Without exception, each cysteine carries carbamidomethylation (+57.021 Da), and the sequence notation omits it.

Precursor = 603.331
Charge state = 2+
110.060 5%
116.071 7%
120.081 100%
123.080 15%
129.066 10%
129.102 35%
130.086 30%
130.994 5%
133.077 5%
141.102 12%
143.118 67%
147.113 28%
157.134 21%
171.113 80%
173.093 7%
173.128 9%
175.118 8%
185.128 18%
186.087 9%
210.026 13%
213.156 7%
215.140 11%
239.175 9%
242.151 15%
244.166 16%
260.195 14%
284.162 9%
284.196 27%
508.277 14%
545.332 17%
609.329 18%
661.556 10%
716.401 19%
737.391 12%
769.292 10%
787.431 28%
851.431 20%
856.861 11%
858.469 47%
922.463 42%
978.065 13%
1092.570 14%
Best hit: IGIANQTTM[Oxidation]LK
Estimated confidence: 99%
Elemental formula: C51H92N14O17S | Calculated monoisotopic mass: 1204.6486 Da | Cleavages seen: 9 of 10 | From protein: 4-hydroxy-3-methylbut-2-enyl diphosphate reductase (ispH, Q31S64) | Taxon: Synechococcus elongatus
Ions assigned: 147.11: y1 | 260.20: y2 | 508.28: y4 | 609.33: y5 | 737.39: y6 | 851.43: y7 | 922.46: y8 | 1092.57: y10 | 171.11: b2 | 284.20: b3 | 129.10: y1-H2O | 130.09: y1-NH3 | 545.33: y5-CH4SO | 787.43: y7-CH4SO | 858.47: y8-CH4SO | 143.12: a2 | 157.13: int. IA-CO | 185.13: int. IA | 186.09: int. AN | 242.15: int. GIA

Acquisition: This sample is of Synechococcus elongatus PCC 7942 = FACHB-805 origin. Sample conditions: strain: PCC 7942; material: cells; genotype: sucrose export strain (CscB-SPS); extract: streptavidin-enriched biotinylated proteins; comparison: RpaA-APEX2 bait versus parent strain without fusion. Digestion was done with trypsin. Instrument for these spectra: Q Exactive. Note that fragments of known charge are reported as if singly charged.